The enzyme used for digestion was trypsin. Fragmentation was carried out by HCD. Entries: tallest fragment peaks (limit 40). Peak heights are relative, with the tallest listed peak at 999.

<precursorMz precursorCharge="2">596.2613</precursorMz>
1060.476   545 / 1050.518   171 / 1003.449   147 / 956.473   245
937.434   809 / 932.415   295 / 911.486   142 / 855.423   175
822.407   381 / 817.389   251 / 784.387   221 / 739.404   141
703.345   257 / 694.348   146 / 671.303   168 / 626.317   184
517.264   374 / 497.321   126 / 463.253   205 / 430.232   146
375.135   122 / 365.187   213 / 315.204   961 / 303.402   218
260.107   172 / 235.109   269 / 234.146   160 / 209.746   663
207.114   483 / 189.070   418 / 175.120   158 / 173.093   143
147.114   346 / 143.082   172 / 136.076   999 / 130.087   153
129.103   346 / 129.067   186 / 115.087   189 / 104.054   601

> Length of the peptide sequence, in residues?
Length: 11 residues.

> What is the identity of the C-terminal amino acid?
Lysine [K].

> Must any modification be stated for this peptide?
No, none to report.

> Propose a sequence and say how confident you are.
MGADNWSDPAK (confidence 0.99)

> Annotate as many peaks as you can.
y1 (147.114); y3 (315.204); y4 (430.232); y5 (517.264); y6 (703.345); y7 (817.389); y8 (932.415); y9 (1003.449); y10 (1060.476); b2 (189.070); b3 (260.107); b4 (375.135); y1-H2O (129.103); y1-NH3 (130.087); imm(M) (104.054)
Likely also present: AAIDGAETVSMK (2+), giving b2 (143.082); y3 (365.187); y6 (694.348); y8 (822.407); y9 (937.434); y10 (1050.518)